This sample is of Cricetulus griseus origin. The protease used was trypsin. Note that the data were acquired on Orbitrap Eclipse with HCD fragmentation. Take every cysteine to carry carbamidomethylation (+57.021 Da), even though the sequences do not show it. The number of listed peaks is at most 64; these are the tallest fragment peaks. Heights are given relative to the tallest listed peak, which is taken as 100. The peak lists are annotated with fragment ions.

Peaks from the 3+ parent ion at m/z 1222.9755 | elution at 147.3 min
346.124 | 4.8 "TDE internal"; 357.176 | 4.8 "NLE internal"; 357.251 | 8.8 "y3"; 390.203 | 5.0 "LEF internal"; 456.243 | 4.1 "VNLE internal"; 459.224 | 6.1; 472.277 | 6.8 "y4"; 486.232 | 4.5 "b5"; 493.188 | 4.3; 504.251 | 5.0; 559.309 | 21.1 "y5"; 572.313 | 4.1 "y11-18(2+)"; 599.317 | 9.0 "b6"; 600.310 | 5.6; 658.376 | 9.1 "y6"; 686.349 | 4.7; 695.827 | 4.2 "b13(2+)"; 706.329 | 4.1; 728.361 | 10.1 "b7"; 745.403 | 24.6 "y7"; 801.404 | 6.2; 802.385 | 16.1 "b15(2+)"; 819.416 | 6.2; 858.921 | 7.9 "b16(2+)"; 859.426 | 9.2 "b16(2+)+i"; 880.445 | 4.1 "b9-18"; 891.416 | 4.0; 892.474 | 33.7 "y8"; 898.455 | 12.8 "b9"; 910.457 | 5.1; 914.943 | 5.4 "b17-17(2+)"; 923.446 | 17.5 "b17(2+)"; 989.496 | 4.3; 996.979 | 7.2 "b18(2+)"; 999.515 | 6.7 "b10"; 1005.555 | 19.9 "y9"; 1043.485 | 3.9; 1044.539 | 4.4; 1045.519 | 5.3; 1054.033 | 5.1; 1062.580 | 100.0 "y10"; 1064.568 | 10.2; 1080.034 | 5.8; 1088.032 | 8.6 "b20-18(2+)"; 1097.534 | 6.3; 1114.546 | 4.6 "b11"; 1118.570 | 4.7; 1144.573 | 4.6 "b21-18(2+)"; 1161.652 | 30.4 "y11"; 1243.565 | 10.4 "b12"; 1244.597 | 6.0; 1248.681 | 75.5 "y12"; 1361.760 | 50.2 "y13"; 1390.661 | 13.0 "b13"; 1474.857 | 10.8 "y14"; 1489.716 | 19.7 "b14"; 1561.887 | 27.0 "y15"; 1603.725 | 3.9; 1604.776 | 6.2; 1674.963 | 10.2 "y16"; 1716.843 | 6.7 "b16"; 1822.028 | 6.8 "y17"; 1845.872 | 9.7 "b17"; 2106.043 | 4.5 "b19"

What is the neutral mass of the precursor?
It comes to 3665.905 Da, via (m/z − 1.00728) × 3.

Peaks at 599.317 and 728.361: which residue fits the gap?
A gap of 129.044 fits glutamate (E), residue mass 129.043.

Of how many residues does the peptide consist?
Number of residues: 34.

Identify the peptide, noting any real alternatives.
ANDGKIEGLTDEFVNLEFLSLISVGLFSVSDLPK, probability 99%

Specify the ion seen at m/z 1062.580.
The ion observed at m/z 1062.580 is y10. It represents the last 10 residues (GLFSVSDLPK), charge 1+.

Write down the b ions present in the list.
b5, b6, b7, b9, b10, b11, b12, b13, b14, b15, b16, b17, b18 and b19.

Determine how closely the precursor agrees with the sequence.
The error is -0.9 ppm, given a calculated m/z of 1222.9766.